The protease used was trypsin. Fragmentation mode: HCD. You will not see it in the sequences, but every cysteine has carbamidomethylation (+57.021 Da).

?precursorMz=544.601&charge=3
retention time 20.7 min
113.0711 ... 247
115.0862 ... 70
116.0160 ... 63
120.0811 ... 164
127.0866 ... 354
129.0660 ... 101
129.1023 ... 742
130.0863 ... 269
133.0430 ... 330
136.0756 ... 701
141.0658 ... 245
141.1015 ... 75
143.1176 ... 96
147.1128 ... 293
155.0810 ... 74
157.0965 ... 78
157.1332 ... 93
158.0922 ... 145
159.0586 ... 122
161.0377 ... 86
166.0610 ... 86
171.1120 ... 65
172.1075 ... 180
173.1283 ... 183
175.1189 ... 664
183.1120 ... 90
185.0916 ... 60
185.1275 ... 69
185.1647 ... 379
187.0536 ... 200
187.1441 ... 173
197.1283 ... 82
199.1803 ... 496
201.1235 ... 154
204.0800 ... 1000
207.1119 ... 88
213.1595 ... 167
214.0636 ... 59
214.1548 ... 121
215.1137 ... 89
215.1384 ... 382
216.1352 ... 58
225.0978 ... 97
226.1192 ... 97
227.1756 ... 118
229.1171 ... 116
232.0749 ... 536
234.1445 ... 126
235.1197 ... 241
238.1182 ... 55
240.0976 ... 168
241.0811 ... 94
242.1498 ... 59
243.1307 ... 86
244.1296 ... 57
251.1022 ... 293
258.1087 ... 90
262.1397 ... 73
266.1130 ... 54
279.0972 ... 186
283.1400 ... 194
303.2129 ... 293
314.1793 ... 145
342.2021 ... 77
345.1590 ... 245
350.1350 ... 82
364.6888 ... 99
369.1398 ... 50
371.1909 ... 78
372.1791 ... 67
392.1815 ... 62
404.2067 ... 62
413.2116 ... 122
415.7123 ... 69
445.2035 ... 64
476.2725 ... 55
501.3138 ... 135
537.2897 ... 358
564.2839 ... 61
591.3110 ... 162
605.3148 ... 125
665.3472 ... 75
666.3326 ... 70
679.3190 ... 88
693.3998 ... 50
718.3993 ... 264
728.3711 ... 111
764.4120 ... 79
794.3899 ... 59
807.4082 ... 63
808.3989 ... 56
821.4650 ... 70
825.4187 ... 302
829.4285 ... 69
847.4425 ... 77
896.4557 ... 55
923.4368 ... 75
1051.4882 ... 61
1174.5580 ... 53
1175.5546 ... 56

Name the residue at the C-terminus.
It is lysine (K).

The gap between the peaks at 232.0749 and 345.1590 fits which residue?
Subtraction gives 113.0841, which matches the residue mass of leucine or isoleucine (L/I) (113.0841).

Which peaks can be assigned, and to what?
y1-H2O 129.1023, y1-NH3 130.0863, a1 133.0430, Y immonium 136.0756, y1 147.1128, a2 204.0800, b2-H2O 214.0636, b2 232.0749, y2-H2O 244.1296, y2 262.1397, int. LID 342.2021, b3 345.1590, int. DYA 350.1350, y6++ 364.6888, int. IDY 392.1815, y7-H2O++ 404.2067, y7++ 413.2116, int. SNKD 445.2035, y5 591.3110, int. PHSNKD 679.3190, y6 728.3711, y7-H2O 807.4082, y7-NH3 808.3989, y7 825.4187, y8 896.4557, y10 1174.5580, y10 M+1 1175.5546

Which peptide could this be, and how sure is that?
CALIDYAPHSNKDK
P(correct): 0.99

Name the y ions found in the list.
y1, y2, y5, y6, y7, y8 and y10.